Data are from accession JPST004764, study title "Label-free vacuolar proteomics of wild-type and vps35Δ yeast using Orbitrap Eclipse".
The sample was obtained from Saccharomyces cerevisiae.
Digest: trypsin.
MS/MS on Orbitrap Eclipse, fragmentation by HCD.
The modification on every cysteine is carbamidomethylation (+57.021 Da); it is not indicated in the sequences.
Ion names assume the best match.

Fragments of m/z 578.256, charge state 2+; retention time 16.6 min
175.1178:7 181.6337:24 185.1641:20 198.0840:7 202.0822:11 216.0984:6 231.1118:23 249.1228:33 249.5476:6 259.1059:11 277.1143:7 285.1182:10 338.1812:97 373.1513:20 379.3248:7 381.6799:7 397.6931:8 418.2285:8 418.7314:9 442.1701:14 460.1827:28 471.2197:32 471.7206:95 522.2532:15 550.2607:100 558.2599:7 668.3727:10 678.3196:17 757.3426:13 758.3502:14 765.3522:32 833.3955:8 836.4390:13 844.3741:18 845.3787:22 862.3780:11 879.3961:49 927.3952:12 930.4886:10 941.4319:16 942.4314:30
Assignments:
175.1178  y1
202.0822  int(NS)
216.0984  int(SQ)
249.1228  a2
259.1059  b2-H2O
277.1143  b2
338.1812  y2
373.1513  b3-H2O
460.1827  b4-H2O
550.2607  y4
678.3196  y5
765.3522  y6
879.3961  y7
Candidate: EFNSQPDYR
Confidence: 99%
PTMs: none; Molecular formula: C50H70N14O18; Calculated mass: 1154.4993 Da; Intensity explained: 47%; Cleavages seen: 6 of 8; Source protein: Ketol-acid reductoisomerase, mitochondrial (ILV5, P06168); Residues: 357-365; Neutral mass: 1154.497 Da; Peptide ends: one end was not made by the enzyme; Order not fixed by the main ion series: E1-F2, P6-D7